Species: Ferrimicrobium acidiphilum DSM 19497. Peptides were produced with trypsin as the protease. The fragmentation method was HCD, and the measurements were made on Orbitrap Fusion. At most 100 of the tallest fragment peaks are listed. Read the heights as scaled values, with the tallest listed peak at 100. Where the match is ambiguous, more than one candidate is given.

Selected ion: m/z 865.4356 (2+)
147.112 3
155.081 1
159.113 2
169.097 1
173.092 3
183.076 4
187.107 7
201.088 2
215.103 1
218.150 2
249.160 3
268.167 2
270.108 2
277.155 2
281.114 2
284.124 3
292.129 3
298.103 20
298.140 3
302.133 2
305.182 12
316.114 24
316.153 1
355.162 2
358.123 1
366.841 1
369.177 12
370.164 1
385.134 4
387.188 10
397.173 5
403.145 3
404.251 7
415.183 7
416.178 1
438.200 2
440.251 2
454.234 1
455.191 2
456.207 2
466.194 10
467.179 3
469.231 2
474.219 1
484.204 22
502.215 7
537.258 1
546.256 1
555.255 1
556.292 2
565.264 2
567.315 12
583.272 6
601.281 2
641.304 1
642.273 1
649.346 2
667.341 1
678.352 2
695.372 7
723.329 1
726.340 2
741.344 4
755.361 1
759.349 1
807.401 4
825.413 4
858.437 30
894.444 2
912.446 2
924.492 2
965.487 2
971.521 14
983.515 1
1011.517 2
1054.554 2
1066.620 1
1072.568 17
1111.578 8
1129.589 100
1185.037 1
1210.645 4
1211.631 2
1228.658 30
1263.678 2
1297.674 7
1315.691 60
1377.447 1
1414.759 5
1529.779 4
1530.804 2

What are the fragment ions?
y1 147.11, y2 218.15, y3 305.18, y4 404.25, y5 567.32, y6 695.37, y7 858.44, y8 971.52, y9 1072.57, y10 1129.59, y11 1228.66, y12 1315.69, y13 1414.76, y14 1529.78, b2 201.09, b3 316.11, b4 415.18, b5 502.22, b6 601.28, b8 759.35, y6-NH3 678.35, y9-H2O 1054.55, y10-H2O 1111.58, y10-H2O^2+ 556.29, y11-H2O 1210.65, y11-NH3 1211.63, y12-H2O 1297.67, y12-H2O^2+ 649.35, b2-H2O 183.08, b3-H2O 298.10, b4-H2O 397.17, b5-H2O 484.20, b6-H2O 583.27, b8-H2O 741.34, a2 173.09, a4 387.19, a5 474.22, internal VS-CO 159.11, internal VS-H2O 169.10, internal VS 187.11, internal DV 215.10, internal IY-CO 249.16, internal IY 277.16, internal DVS-H2O 284.12, internal YQ 292.13, internal DVS 302.13, internal YQY 455.19

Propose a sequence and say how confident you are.
EADVSVGTIYQYVSAK 0.99